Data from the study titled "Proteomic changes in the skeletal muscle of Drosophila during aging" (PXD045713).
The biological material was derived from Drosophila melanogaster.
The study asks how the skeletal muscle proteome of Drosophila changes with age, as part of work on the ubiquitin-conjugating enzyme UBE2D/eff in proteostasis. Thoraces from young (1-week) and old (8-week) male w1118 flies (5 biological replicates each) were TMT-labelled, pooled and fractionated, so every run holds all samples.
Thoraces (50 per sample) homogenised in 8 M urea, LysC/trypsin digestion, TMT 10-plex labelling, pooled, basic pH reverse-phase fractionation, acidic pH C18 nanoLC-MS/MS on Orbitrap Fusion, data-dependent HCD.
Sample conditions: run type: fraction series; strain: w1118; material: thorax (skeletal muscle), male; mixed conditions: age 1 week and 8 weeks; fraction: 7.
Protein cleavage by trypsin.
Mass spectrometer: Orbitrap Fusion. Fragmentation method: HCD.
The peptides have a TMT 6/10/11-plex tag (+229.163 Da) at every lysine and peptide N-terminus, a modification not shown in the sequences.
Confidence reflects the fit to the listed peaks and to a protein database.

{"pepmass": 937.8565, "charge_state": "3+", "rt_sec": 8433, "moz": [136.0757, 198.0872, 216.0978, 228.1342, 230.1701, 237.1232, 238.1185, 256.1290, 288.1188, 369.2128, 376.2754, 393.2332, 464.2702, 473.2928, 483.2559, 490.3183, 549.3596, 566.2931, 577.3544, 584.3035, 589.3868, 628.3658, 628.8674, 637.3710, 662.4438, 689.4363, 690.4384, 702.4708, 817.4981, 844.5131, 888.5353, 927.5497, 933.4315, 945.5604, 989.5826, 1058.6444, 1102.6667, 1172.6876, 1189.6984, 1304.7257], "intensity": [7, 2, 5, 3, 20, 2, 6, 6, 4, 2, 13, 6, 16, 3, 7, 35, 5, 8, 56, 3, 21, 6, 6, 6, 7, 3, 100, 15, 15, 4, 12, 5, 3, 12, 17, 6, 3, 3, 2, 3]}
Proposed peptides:
1) YALIPGTLNTYADSLTADLVNK | secure
Calculated monoisotopic mass: 2810.5472 Da
Error: +0.2 ppm
Intensity explained: 93%
Backbone bonds with an ion: 18 of 21
Protein: Glucosidase II subunit alpha (GCS2alpha, Q7KMM4)
Protein positions: 48-69
Species: Drosophila melanogaster
Precursor neutral mass: 2810.548 Da
Residues whose order the peaks leave open: P5-G6, T10-A12
Peak annotations: 376.2754 = y1+ | 490.3183 = y2+ | 589.3868 = y3+ | 702.4708 = y4+ | 817.4981 = y5+ | 888.5353 = y6+ | 989.5826 = y7+ | 1102.6667 = y8+ | 1189.6984 = y9+ | 1304.7257 = y10+ | 393.2332 = b1+ | 464.2702 = b2+ | 577.3544 = b3+ | 690.4384 = b4+ | 844.5131 = b6+ | 945.5604 = b7+ | 1058.6444 = b8+ | 1172.6876 = b9+ | 473.2928 = y2-NH3+ | 927.5497 = b7-H2O+ | 549.3596 = a3+ | 662.4438 = a4+ | 198.0872 = internal NT-H2O | 216.0978 = internal NT | 228.1342 = internal LN | 238.1185 = internal PGT-H2O | 256.1290 = internal PGT | 288.1188 = internal TAD | 369.2128 = internal IPGT | 483.2559 = internal PGTLN | 584.3035 = internal PGTLNT | 136.0757 = imm. Y | 230.1701 = tag ion